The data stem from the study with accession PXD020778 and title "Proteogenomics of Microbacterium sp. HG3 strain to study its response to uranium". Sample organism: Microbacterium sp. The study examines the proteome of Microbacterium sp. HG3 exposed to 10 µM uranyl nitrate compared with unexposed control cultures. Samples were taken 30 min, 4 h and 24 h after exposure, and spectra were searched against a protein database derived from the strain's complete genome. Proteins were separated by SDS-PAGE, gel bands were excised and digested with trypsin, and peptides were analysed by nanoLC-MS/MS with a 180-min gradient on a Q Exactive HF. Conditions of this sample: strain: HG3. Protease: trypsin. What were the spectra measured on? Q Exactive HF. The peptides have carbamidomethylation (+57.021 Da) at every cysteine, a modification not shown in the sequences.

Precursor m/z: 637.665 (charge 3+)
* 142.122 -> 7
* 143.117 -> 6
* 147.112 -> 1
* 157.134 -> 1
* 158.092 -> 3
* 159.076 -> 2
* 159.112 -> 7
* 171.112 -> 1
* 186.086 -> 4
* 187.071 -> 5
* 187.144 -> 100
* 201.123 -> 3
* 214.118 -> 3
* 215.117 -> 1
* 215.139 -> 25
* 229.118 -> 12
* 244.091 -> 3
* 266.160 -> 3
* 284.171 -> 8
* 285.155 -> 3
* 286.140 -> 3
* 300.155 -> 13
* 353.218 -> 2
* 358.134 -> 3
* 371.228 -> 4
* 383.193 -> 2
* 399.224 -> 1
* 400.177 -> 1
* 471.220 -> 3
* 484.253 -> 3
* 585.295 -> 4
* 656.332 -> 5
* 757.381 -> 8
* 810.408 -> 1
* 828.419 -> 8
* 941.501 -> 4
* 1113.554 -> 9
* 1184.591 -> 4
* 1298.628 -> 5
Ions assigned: y1 +K 147.112, y2 +H 284.171, y4 +AE 484.253, y5 +T 585.295, y6 +A 656.332, y7 +T 757.381, y8 +A 828.419, y9 +L 941.501, y11 +GD 1113.554, y12 +A 1184.591, y13 +N 1298.628, b2 +TI 215.139, y2-18 266.160, y8-18 810.408, a2 187.144, AV-28 internal 143.117, NA-28 internal 158.092, DA-28 internal 159.076, AV internal 171.112, NA internal 186.086, DA internal 187.071, ID-28 internal 201.123, VN internal 214.118, ID internal 229.118, AGD internal 244.091, AVN internal 285.155, DAV internal 286.140, IDA internal 300.155, NAGD internal 358.134, IDAV internal 399.224
Assignment: TIIDAVNAGDLATATAEHK
Confidence: very high, 99%
Modifications: none
Molecular formula: C81H135N23O30
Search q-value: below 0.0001
From protein: 4-hydroxy-tetrahydrodipicolinate synthase (dapA, A0ACD4B237)
Location: 220-238
Stretches of unproven order: T1-I2, I3-V6, G9-D10, A16-E17